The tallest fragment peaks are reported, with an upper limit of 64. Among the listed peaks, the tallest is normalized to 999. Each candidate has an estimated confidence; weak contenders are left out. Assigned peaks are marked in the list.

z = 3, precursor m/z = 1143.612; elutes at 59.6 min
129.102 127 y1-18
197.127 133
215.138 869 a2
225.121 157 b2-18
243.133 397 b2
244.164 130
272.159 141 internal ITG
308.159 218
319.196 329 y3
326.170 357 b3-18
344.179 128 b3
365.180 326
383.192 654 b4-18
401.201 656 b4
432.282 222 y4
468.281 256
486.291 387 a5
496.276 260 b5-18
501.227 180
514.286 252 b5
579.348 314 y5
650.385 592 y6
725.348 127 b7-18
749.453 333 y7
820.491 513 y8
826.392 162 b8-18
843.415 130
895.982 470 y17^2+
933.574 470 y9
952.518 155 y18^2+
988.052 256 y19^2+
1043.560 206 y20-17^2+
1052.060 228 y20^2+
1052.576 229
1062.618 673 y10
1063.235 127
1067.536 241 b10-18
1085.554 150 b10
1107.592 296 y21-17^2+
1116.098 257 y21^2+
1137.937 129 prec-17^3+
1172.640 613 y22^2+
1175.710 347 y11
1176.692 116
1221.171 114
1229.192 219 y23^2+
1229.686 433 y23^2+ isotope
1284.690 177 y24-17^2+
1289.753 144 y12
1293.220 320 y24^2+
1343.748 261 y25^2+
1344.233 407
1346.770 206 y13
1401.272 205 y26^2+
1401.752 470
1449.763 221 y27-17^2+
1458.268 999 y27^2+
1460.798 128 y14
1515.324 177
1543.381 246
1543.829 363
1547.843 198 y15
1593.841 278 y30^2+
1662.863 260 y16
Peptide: EITGINDTQILQQALKDSNGNLELAVAFLTAK - very high, 99%
Mods: none; Bond coverage: 28 of 31; Protein: Ubiquitin carboxyl-terminal hydrolase 25 (USP25, Q9UHP3); Position in protein: 26-57; Protein's organism: Homo sapiens; Measured neutral mass: 3427.814 Da

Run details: Sample source (organism): Homo sapiens. Cleaved with trypsin. The method of fragmentation was HCD.